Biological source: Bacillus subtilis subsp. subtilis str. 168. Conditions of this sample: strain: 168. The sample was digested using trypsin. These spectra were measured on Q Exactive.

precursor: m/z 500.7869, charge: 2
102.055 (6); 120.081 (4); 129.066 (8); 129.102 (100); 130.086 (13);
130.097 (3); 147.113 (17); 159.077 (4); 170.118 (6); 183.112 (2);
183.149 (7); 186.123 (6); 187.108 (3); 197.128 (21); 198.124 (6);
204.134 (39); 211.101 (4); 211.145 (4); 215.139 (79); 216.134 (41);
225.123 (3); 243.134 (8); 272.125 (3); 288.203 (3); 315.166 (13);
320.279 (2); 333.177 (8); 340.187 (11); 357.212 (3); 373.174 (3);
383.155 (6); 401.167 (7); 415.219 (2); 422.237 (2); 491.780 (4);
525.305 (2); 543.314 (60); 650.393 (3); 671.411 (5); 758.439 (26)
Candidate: EISKPIEGK
Probability correct: 99%
Not ruled out: none close
Elemental formula: C44H77N11O15; Calculated monoisotopic mass: 999.5601 Da; Precursor error: -0.8 ppm; Cleavages seen: 6 of 8; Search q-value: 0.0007; Measured neutral mass: 999.559 Da; Residues whose order the peaks leave open: E1-I2, P5-I6
Fragment matches: 147.113: y1, 204.134: y2, 333.177: y3, 543.314: y5, 671.411: y6, 758.439: y7, 243.134: b2, 129.102: y1-H2O, 130.086: y1-NH3, 186.123: y2-H2O, 187.108: y2-NH3, 315.166: y3-H2O, 525.305: y5-H2O, 225.123: b2-H2O, 650.393: b6-H2O, 102.055: a1, 215.139: a2, 491.780: parent-H2O++, 183.149: int(PI-CO), 198.124: int(SK-H2O), 211.145: int(PI), 216.134: int(SK), 340.187: int(PIE)